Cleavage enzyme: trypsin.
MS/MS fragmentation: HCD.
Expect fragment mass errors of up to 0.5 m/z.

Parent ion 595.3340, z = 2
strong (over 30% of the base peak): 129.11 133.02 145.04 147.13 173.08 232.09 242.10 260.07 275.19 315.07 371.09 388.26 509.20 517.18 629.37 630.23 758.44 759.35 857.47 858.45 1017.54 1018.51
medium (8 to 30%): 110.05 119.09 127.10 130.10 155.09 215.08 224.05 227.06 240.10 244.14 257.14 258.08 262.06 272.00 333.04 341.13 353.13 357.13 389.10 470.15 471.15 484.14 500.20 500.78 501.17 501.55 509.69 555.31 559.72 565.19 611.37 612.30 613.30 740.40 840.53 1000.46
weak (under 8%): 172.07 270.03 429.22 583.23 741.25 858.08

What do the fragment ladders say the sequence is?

Converting the precursor at m/z 595.3340 (2+) to neutral mass gives 1188.653 Da.

The y ladder begins at 19.018 (water plus a proton) and is read from the C-terminus:
y1 147.13: +128.11 = K/Q
y2 275.19: +128.06 = K/Q
y3 388.26: +113.07 = L/I
y5 629.37: +241.11 = maybe K/Q + L/I; order not shown
y6 758.44: +129.07 = E
y7 857.47: +99.03 = V
y8 1017.54: +160.07 = C(+57.02)
From the end of the y ladder to the whole peptide (MH+): 172.12 = maybe A + T, or D + G; order not shown

b ladder, read from the N-terminal end, beginning with a proton (1.007):
b2 173.08: +172.07 = maybe A + T, or D + G; order not shown
b3 333.04: +159.96 = C(+57.02)

These singly charged ions give only part of the sequence: [172.07]C[Carbamidomethyl]VE[241.11]L(K/Q)(K/Q). L is written for L/I.

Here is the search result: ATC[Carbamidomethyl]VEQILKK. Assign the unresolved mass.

AT accounts for the 172.07 gap (calc. 172.085).
QI accounts for the 241.11 gap (calc. 241.143).
Total: 1188.654 Da calculated, 1188.653 Da from the precursor.

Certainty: very high
Fragment annotation: 129.11 -> y1-H2O | 145.04 -> a2 | 147.13 -> y1 | 155.09 -> b2-H2O | 173.08 -> b2 | 257.14 -> y2-H2O | 258.08 -> y2-NH3 | 275.19 -> y2 | 315.07 -> b3-H2O | 333.04 -> b3 | 388.26 -> y3 | 429.22 -> y7(2+) | 509.20 -> y8(2+) | 559.72 -> y9(2+) | 611.37 -> y5-H2O | 629.37 -> y5 | 740.40 -> y6-H2O | 741.25 -> y6-H2O 13C | 758.44 -> y6 | 759.35 -> y6 13C | 840.53 -> y7-NH3 | 857.47 -> y7 | 1017.54 -> y8 | 1018.51 -> y8 13C